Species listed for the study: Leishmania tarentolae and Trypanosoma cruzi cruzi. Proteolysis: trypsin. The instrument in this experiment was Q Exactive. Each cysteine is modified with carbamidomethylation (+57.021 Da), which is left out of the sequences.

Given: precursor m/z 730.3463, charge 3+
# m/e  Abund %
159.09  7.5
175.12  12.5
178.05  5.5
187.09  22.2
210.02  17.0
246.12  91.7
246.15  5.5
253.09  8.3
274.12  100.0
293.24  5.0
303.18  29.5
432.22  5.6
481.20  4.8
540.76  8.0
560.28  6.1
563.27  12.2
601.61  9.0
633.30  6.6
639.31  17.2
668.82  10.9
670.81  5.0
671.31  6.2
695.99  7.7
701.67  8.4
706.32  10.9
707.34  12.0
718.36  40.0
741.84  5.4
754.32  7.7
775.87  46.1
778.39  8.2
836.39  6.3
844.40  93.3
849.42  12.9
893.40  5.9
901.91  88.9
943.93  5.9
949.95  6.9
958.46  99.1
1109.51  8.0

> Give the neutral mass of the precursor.
From (m/z − 1.00728) × 3 we get 2188.017 Da.

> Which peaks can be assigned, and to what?
175.12 is y1 | 303.18 is y2 | 432.22 is y3 | 560.28 is y4 | 707.34 is y5 | 778.39 is y6 | 849.42 is y7 | 1109.51 is y9 | 633.30 is y10^2 | 668.82 is y11^2 | 718.36 is y12^2 | 775.87 is y13^2 | 844.40 is y14^2 | 901.91 is y15^2 | 601.61 is y15^3 | 958.46 is y16^2 | 639.31 is y16^3 | 274.12 is b2 | 754.32 is b6 | 540.76 is b9^2 | 670.81 is b11^2 | 706.32 is b12^2 | 741.84 is b13^2 | 943.93 is b16^2 | 893.40 is y15-NH3^2 | 949.95 is y16-NH3^2 | 246.12 is a2 | 253.09 is internal DH | 481.20 is internal LDHD | 159.09 is immonium W | 671.31 is b11^2 iso1

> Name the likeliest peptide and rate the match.
SWLDHDVARMEAAFQEQR, 99%